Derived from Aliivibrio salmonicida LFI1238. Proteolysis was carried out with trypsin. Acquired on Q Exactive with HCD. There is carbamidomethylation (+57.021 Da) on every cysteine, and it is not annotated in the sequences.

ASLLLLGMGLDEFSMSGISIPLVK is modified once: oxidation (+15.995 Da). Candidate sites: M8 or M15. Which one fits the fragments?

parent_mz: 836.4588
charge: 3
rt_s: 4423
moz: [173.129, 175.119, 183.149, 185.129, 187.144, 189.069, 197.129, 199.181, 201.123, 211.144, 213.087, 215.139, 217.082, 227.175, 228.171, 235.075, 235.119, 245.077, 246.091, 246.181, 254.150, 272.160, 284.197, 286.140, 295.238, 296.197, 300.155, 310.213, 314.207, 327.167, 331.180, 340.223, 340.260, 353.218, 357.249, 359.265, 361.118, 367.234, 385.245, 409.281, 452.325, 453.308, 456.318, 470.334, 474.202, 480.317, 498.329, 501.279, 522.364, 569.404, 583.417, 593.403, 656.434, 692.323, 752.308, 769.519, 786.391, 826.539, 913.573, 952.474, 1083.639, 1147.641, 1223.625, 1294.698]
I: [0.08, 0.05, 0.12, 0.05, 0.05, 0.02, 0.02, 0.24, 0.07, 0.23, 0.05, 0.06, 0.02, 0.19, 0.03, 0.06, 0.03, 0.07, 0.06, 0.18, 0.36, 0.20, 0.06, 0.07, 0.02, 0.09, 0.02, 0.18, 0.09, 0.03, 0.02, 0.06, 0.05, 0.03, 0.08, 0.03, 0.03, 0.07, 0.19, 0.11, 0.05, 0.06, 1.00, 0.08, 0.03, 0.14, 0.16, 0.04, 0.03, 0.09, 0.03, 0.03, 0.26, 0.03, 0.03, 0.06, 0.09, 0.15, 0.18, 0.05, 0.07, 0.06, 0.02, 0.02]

Localized to M15: ASLLLLGMGLDEFSM[Oxidation]SGISIPLVK. What is seen for y11 at 1147.641 and y12 at 1294.698 fits M15 and does not fit M8.

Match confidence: confident, 98%
Peak labels:
y2 246.181
y3 359.265
y4 456.318
y5 569.404
y6 656.434
y7 769.519
y8 826.539
y9 913.573
y11 1147.641
y12 1294.698
b3 272.160
b4 385.245
b5 498.329
y2-H2O 228.171
y11-CH4SO 1083.639
b3-H2O 254.150
b4-H2O 367.234
b5-H2O 480.317
b6-H2O 593.403
a4 357.249
a5 470.334
int(SL-CO) 173.129
int(IP-CO) 183.149
int(GM) 189.069
int(LL-CO) 199.181
int(SL) 201.123
int(IP) 211.144
int(DE-CO) 217.082
int(LL) 227.175
int(SM[Oxidation]) 235.075
int(DE) 245.077
int(GMG) 246.091
int(LLG) 284.197
int(GLD) 286.140
int(SLL-H2O) 296.197
int(PLV) 310.213
int(SLL) 314.207
int(LLL) 340.260